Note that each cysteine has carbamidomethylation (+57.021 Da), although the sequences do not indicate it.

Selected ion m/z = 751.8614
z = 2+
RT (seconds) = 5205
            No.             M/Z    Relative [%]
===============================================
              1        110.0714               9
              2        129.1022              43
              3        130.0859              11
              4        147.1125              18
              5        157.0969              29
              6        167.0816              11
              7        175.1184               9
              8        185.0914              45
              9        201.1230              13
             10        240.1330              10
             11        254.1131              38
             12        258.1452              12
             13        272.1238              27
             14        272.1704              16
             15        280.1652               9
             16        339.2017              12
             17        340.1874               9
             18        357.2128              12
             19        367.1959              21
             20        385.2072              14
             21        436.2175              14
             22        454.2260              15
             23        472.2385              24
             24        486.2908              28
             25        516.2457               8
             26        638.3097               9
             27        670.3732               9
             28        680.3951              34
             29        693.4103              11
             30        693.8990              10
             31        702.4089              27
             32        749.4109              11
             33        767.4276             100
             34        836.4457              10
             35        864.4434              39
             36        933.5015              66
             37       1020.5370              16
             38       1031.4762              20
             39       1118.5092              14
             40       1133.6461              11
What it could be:
#1 SPSLSPS[Phospho]PPSPIEK	uncertain, 50%
#2 SPSLSPS[Phospho]PPSPLEK	uncertain, 50%
I/L variants: identical fragment masses.
Precursor neutral mass: 1501.708 Da
What each peak is (top candidate): 147.1125: y1, 486.2908: y4, 670.3732: y6, 767.4276: y7, 1031.4762: y9, 516.2457: y9^2+, 1118.5092: y10, 185.0914: b2, 272.1238: b3, 385.2072: b4, 472.2385: b5, 129.1022: y1-H2O, 130.0859: y1-NH3, 258.1452: y2-H2O, 749.4109: y7-H2O, 836.4457: y8-H3PO4, 933.5015: y9-H3PO4, 1020.5370: y10-H3PO4, 167.0816: b2-H2O, 254.1131: b3-H2O, 367.1959: b4-H2O, 454.2260: b5-H2O, 638.3097: b7-H3PO4, 157.0969: a2, 357.2128: a4, 201.1230: int(SL), 340.1874: int(PIE)

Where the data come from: Organisms in this study: Macaca mulatta and Rattus norvegicus. Recorded for this sample: material: dorsolateral prefrontal cortex; time: 19.5 years of age; age group: aged, low tau phosphorylation; extract: heat-stable fraction, TiO2 phosphopeptide enrichment. enzyme=trypsin. MS instrument: Q Exactive.